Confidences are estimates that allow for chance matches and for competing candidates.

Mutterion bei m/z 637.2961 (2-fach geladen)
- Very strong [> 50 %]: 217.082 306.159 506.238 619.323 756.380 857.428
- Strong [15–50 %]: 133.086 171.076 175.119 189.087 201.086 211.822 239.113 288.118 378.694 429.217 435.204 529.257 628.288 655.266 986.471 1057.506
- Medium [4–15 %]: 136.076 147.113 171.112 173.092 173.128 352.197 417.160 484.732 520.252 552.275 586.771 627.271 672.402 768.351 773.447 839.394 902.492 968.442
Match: TDAETHLAEMR (99%)
Modifications: none
Theoretical neutral mass: 1272.5769 Da
Precursor mass error: +0.6 ppm
Intensity explained: 87%
Precursor neutral mass: 1272.578 Da
Stretches of unproven order: none
Peak assignments: internal AE-CO (173.09), y1 (175.12), a2 (189.09), internal AE (201.09), b2 (217.08), internal TH (239.11), b3 (288.12), y2 (306.16), internal THL (352.20), y6 2+ (378.69), b4 (417.16), y7 2+ (429.22), y3 (435.20), y8-H2O 2+ (484.73), y4 (506.24), y9-H2O 2+ (520.25), y9 2+ (529.26), y10 2+ (586.77), y5 (619.32), a6 (627.27), precursor-H2O 2+ (628.29), b6 (655.27), y6 (756.38), b7 (768.35), b8 (839.39), y7 (857.43), y8 (986.47), y9 (1057.51)

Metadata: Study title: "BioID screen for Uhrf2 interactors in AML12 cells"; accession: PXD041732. Biological source: Mus musculus. Sample conditions: strain: AML12; material: hepatocyte cell line cells; genotype: doxycycline-inducible Uhrf2-BioID; treatment: doxycycline + MG-132; dose: doxycycline 10 ug/ml, MG-132 5 uM; medium: DMEM, 10% FBS, 1% penicillin/streptomycin, 50 uM biotin; extract: streptavidin pull-down of biotinylated proteins. Protein digestion was performed with trypsin. The instrument was Q Exactive HF.